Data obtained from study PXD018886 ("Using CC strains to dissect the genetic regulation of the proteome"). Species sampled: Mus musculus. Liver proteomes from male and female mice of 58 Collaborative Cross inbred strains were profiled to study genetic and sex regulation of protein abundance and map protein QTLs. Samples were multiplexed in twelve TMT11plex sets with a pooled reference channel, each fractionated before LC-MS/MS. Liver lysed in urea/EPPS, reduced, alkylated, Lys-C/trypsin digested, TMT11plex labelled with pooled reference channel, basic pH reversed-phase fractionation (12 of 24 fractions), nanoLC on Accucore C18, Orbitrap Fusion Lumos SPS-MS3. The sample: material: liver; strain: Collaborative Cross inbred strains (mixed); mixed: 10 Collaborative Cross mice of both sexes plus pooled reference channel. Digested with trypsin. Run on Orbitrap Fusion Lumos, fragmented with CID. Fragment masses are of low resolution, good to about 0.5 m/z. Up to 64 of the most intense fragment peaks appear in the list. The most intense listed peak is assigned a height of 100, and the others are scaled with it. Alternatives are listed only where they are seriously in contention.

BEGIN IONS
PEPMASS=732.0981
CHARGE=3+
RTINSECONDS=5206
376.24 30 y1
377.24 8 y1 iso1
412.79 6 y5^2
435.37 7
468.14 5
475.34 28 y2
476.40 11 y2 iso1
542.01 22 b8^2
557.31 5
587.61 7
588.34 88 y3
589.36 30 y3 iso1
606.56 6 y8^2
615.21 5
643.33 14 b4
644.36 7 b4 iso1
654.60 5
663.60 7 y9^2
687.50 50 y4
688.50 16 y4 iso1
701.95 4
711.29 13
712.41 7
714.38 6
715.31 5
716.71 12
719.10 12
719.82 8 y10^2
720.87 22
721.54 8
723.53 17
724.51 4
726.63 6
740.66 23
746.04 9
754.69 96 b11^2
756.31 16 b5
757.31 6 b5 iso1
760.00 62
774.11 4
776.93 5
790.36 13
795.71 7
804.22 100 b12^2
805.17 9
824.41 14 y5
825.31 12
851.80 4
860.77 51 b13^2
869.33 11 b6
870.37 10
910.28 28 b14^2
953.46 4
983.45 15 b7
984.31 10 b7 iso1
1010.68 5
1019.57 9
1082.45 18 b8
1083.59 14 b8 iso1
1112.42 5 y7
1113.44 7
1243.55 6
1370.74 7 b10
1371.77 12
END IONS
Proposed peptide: [TMT6plex]-GLNELLNVC[Carbamidomethyl]QHVLVK[TMT6plex] (very strong, 99%)
Formula: C92[13C]8H170N24[15N]2O26S
Theoretical neutral mass: 2193.2709 Da
Explained intensity: 67%
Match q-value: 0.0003
Taxon: Mus musculus
Observed mass: 2193.272 Da
Order not shown by the fragments: G1-E4, C9-Q10